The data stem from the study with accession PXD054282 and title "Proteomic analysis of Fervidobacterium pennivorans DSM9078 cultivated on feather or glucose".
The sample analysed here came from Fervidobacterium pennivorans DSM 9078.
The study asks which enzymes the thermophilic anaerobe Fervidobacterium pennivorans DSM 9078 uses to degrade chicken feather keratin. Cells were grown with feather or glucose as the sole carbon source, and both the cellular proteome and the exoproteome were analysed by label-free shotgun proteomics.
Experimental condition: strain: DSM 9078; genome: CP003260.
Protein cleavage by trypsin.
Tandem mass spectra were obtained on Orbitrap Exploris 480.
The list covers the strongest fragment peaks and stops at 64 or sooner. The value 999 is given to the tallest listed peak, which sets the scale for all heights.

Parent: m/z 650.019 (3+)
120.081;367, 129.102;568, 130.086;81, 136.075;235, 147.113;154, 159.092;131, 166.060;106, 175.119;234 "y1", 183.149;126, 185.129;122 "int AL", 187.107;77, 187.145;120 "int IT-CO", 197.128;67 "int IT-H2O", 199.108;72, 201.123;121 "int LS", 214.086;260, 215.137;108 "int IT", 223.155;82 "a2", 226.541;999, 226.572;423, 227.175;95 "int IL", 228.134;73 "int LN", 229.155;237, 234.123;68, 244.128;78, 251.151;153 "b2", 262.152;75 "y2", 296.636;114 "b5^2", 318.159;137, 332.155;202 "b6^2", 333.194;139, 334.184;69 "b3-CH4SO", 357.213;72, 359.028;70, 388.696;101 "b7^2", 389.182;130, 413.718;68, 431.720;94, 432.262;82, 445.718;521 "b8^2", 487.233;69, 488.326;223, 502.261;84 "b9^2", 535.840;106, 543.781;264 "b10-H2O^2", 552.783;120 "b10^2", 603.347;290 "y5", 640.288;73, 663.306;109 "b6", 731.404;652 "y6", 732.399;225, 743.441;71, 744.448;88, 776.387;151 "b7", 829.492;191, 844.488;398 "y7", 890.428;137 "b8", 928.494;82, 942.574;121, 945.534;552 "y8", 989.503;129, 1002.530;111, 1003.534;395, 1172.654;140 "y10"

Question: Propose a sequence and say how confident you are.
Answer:
#1 IHM[+15.9949]GHALNITIQDILSR (99%)

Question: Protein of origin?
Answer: Valine--tRNA ligase (valS, H9UBI1), residues 48 to 64.

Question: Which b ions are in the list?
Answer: b2, b5, b6, b7, b8, b9 and b10.